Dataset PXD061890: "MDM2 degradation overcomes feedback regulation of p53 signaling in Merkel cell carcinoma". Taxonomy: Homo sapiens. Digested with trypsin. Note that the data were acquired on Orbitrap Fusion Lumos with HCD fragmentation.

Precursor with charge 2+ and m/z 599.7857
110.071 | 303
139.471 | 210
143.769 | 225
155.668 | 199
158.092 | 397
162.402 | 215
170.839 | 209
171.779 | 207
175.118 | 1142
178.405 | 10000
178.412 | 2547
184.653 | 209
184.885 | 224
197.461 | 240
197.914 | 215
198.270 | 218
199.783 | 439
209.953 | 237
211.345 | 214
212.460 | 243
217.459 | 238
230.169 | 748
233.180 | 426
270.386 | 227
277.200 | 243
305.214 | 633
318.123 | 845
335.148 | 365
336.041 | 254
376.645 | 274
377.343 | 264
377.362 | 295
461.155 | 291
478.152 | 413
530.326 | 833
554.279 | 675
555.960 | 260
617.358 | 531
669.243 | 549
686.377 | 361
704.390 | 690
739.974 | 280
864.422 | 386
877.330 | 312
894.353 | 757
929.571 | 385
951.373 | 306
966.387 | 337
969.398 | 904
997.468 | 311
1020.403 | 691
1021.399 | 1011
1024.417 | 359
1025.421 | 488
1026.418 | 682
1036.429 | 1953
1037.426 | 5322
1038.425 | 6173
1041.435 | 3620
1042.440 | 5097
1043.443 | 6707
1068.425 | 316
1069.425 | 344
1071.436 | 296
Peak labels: y1-NH3 158.092; y1 175.118; tag ion 305.214; y2-NH3 318.123; y2 335.148; y3-NH3 478.152; b2 530.326; b3 617.358; y5 669.243; b4-H2O 686.377; b4 704.390; b5 864.422
Top candidate: [+304.2071]-PQSSC[+57.0215]C[+57.0215]R [65%]
Observed mass: 1197.557 Da